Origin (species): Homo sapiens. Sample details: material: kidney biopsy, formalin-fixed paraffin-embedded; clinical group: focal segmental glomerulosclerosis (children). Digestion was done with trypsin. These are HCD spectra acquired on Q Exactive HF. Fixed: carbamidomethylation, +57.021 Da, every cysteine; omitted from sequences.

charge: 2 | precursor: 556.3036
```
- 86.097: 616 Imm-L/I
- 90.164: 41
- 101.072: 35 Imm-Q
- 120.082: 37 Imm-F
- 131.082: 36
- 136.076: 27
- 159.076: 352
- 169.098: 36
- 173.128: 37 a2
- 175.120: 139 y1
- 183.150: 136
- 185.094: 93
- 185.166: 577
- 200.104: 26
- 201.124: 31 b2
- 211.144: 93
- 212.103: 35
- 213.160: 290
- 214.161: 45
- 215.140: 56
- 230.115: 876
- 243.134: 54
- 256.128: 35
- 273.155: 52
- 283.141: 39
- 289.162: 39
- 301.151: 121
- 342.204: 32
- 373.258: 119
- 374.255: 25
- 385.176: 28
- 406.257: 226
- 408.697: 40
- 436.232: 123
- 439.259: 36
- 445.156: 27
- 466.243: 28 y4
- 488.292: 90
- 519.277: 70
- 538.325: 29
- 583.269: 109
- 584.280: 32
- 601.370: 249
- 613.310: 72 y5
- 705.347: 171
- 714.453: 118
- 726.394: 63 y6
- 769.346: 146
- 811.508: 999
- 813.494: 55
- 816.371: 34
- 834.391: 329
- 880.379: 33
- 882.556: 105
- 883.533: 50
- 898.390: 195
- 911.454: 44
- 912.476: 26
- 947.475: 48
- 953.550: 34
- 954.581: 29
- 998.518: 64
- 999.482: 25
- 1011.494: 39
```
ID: ISGQLFFSGR
Confidence in the match: fairly confident, 90%
Modifications: none
Intensity explained: 13%
Backbone bonds with an ion: 5 of 9
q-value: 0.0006
From protein: Alcohol dehydrogenase 6 (ADH6, P28332)
Likely co-fragmented peptide: VLEWM[+15.9949]FNR, charge 2, m/z 555.78; its peaks: b2 213.160, y2 289.162, b3 342.204, y3 436.232, y4 583.269, y5 769.346, y6 898.390